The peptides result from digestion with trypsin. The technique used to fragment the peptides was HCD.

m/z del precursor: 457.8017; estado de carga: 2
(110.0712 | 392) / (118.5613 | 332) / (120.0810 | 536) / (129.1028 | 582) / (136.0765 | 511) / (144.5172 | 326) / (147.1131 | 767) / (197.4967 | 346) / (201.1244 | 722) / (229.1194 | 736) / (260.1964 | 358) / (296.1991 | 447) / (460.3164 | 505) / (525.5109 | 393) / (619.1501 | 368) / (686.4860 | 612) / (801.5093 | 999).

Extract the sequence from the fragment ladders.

The 2+ precursor at m/z 457.8017 corresponds to a neutral mass of 913.589 Da.

y ladder, read from the C-terminal end, beginning with water plus a proton (19.018):
y1 147.1131: +128.0953 = K
y2 260.1964: +113.0833 = L/I
y4 460.3164: +200.1200 = tentatively L/I + S, or T + V, order unknown
y6 686.4860: +226.1696 = perhaps L/I + L/I
y7 801.5093: +115.0233 = D
Going from the last y ion to the whole peptide (MH+): 113.09 = L/I

Result: LD(226.1696 Da)(200.1200 Da)LK, incomplete where a mass is shown. L is written for L/I.

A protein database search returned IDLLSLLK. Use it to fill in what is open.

226.1696: LL, 226.168 by calculation
200.1200: SL, 200.116 by calculation
The whole peptide comes to 913.585 Da, against 913.589 measured.

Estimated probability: 98%
What each peak is:
129.1028  y(1)-H2O
147.1131  y(1)
201.1244  a(2)
229.1194  b(2)
260.1964  y(2)
460.3164  y(4)
686.4860  y(6)
801.5093  y(7)